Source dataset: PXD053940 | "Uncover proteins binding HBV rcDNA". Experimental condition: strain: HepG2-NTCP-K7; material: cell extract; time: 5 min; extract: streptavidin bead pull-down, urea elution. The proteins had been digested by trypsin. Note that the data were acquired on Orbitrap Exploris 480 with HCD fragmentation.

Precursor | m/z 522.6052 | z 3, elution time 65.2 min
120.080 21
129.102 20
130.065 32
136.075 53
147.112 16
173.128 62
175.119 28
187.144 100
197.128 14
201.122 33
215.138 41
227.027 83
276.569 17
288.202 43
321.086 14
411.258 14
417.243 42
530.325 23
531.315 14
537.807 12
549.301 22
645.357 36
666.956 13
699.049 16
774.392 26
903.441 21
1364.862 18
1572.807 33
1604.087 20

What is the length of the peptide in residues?
13 amino acid residues.

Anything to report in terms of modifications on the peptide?
No, there is none to report.

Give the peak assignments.
175.119 (y1) | 288.202 (y2) | 417.243 (y3) | 530.325 (y4) | 645.357 (y5) | 774.392 (y6) | 903.441 (y7) | 215.138 (b2) | 197.128 (b2-H2O) | 411.258 (b4-H2O) | 187.144 (a2) | 136.075 (imm(Y))

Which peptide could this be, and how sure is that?
#1 TILTYAEEDLELR (secure, 99%)